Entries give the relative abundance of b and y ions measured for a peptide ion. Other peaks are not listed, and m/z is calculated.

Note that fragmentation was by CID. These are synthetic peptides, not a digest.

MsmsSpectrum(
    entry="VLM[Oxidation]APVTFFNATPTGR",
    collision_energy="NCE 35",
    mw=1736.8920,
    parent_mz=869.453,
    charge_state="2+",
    data=[(333.188, 1, "y3"), (360.195, 16, "b3"), (430.241, 61, "y4"), (431.232, 26, "b4"), (432.222, 2, "y8^2"), (505.756, 1, "y9^2"), (528.285, 3, "b5"), (531.289, 28, "y5"), (556.280, 1, "y10^2"), (602.326, 11, "y6"), (605.814, 1, "y11^2"), (627.353, 13, "b6"), (654.341, 11, "y12^2"), (689.859, 6, "y13^2"), (716.369, 20, "y7"), (728.401, 8, "b7"), (763.377, 33, "y14^2"), (819.919, 5, "y15^2"), (863.437, 18, "y8"), (875.470, 1, "b8"), (1010.505, 21, "y9"), (1022.538, 11, "b9"), (1111.553, 31, "y10"), (1136.581, 6, "b10"), (1207.618, 18, "b11"), (1210.621, 5, "y11"), (1307.674, 100, "y12"), (1308.666, 77, "b12"), (1378.711, 27, "y13"), (1405.718, 1, "b13"), (1506.766, 2, "b14"), (1525.747, 2, "y14"), (1563.788, 2, "b15")]
)

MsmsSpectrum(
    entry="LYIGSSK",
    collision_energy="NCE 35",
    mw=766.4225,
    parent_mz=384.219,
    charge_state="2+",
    data=[(147.113, 1, "y1"), (189.603, 1, "y4^2"), (234.145, 1, "y2"), (246.145, 1, "y5^2"), (277.155, 51, "b2"), (321.177, 1, "y3"), (378.198, 15, "y4"), (390.239, 2, "b3"), (447.260, 1, "b4"), (491.282, 100, "y5"), (534.292, 1, "b5"), (621.324, 4, "b6"), (654.346, 8, "y6")]
)

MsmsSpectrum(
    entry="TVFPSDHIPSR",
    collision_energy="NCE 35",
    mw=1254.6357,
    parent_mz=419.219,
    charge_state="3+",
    data=[(175.119, 1, "y1"), (180.106, 1, "y3^2"), (201.123, 9, "b2"), (262.151, 1, "y2"), (305.177, 1, "y5^2"), (348.192, 1, "b3"), (359.204, 1, "y3"), (392.685, 1, "b7^2"), (406.206, 1, "y7^2"), (449.227, 1, "b8^2"), (454.733, 9, "y8^2"), (472.288, 1, "y4"), (497.753, 1, "b9^2"), (528.267, 100, "y9^2"), (532.277, 1, "b5"), (541.269, 1, "b10^2"), (577.801, 1, "y10^2"), (609.347, 1, "y5"), (647.304, 1, "b6"), (724.374, 1, "y6"), (784.362, 1, "b7"), (811.406, 1, "y7"), (897.446, 1, "b8"), (908.458, 1, "y8")]
)

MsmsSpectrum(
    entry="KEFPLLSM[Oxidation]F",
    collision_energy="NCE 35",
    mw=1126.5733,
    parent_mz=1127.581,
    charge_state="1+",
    data=[(400.154, 5, "y3"), (405.213, 3, "b3"), (513.238, 9, "y4"), (615.350, 27, "b5"), (723.375, 100, "y6"), (728.434, 92, "b6"), (815.466, 58, "b7"), (870.443, 61, "y7"), (962.502, 51, "b8"), (999.486, 4, "y8")]
)

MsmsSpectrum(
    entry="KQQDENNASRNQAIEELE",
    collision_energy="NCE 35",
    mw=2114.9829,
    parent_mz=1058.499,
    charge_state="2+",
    data=[(385.219, 1, "b3"), (390.187, 1, "y3"), (500.246, 13, "b4"), (508.226, 1, "b9^2"), (519.230, 2, "y4"), (551.280, 1, "y9^2"), (629.289, 3, "b5"), (630.315, 1, "y11^2"), (632.314, 1, "y5"), (643.298, 2, "b11^2"), (687.336, 1, "y12^2"), (703.351, 2, "y6"), (707.327, 4, "b12^2"), (742.845, 7, "b13^2"), (743.332, 9, "b6"), (744.358, 2, "y13^2"), (799.388, 24, "b14^2"), (831.409, 1, "y7"), (857.375, 4, "b7"), (863.909, 41, "b15^2"), (866.393, 1, "y15^2"), (928.412, 61, "b8"), (928.430, 61, "b16^2"), (930.422, 2, "y16^2"), (945.452, 3, "y8"), (984.972, 100, "b17^2"), (994.451, 9, "y17^2"), (1015.444, 3, "b9"), (1101.553, 5, "y9"), (1171.545, 8, "b10"), (1188.585, 10, "y10"), (1259.623, 7, "y11"), (1285.588, 8, "b11"), (1373.666, 6, "y12"), (1413.646, 10, "b12"), (1484.684, 9, "b13"), (1487.708, 8, "y13"), (1597.768, 6, "b14"), (1616.751, 18, "y14"), (1726.810, 1, "b15"), (1731.778, 4, "y15"), (1855.853, 1, "b16"), (1859.837, 3, "y16"), (1987.895, 1, "y17")]
)

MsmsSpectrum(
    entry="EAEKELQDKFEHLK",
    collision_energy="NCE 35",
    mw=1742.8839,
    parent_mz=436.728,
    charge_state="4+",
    data=[(133.090, 1, "y3^3"), (147.113, 4, "y1"), (199.132, 6, "y3^2"), (201.087, 2, "b2"), (225.127, 1, "y5^3"), (229.616, 1, "b4^2"), (260.197, 9, "y2"), (263.653, 1, "y4^2"), (267.825, 16, "y6^3"), (294.137, 1, "b5^2"), (306.168, 4, "y7^3"), (337.187, 8, "y5^2"), (348.854, 11, "y8^3"), (350.679, 2, "b6^2"), (386.549, 100, "y9^3"), (397.256, 12, "y3"), (401.235, 16, "y6^2"), (414.709, 1, "b7^2"), (429.563, 3, "y10^3"), (449.886, 15, "b11^3"), (458.748, 66, "y7^2"), (472.222, 99, "b8^2"), (472.261, 99, "y11^3"), (515.275, 69, "y12^3"), (522.777, 92, "y8^2"), (526.298, 6, "y4"), (533.267, 29, "b13^3"), (536.269, 1, "b9^2"), (579.319, 20, "y9^2"), (587.267, 1, "b5"), (643.841, 10, "y10^2"), (673.367, 12, "y5"), (674.325, 4, "b11^2"), (700.351, 3, "b6"), (707.888, 1, "y11^2"), (742.854, 1, "b12^2"), (772.409, 1, "y12^2"), (801.462, 1, "y6"), (916.489, 1, "y7"), (943.437, 1, "b8"), (1044.547, 1, "y8")]
)

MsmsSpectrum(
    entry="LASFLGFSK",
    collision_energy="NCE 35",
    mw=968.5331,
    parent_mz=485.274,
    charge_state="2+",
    data=[(147.113, 1, "y1"), (185.128, 23, "b2"), (234.145, 3, "y2"), (272.160, 4, "b3"), (276.163, 1, "y5^2"), (349.697, 1, "y6^2"), (381.213, 4, "y3"), (393.213, 4, "y7^2"), (419.229, 3, "b4"), (428.732, 1, "y8^2"), (438.235, 20, "y4"), (532.313, 8, "b5"), (551.319, 13, "y5"), (589.334, 2, "b6"), (698.387, 10, "y6"), (736.403, 2, "b7"), (785.419, 100, "y7"), (823.435, 1, "b8"), (856.456, 7, "y8")]
)

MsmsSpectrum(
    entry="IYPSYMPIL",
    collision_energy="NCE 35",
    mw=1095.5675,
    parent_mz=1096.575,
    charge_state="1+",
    data=[(342.239, 9, "y3"), (374.207, 1, "b3"), (461.239, 5, "b4"), (473.279, 12, "y4"), (624.303, 7, "b5"), (636.343, 2, "y5"), (723.375, 1, "y6"), (755.343, 98, "b6"), (820.427, 100, "y7"), (852.396, 5, "b7"), (965.480, 30, "b8"), (983.491, 7, "y8")]
)

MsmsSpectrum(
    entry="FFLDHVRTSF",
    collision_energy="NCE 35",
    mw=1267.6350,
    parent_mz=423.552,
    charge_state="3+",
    data=[(166.086, 3, "y1"), (253.118, 1, "y2"), (295.144, 15, "b2"), (305.171, 1, "y5^2"), (330.661, 3, "b5^2"), (354.166, 1, "y3"), (373.701, 9, "y6^2"), (380.195, 1, "b6^2"), (408.228, 3, "b3"), (431.214, 4, "y7^2"), (458.245, 1, "b7^2"), (487.756, 100, "y8^2"), (508.769, 1, "b8^2"), (510.267, 5, "y4"), (523.255, 1, "b4"), (552.285, 7, "b9^2"), (561.291, 48, "y9^2"), (609.336, 4, "y5"), (660.314, 1, "b5"), (746.394, 1, "y6"), (759.382, 1, "b6"), (861.421, 1, "y7"), (974.505, 1, "y8")]
)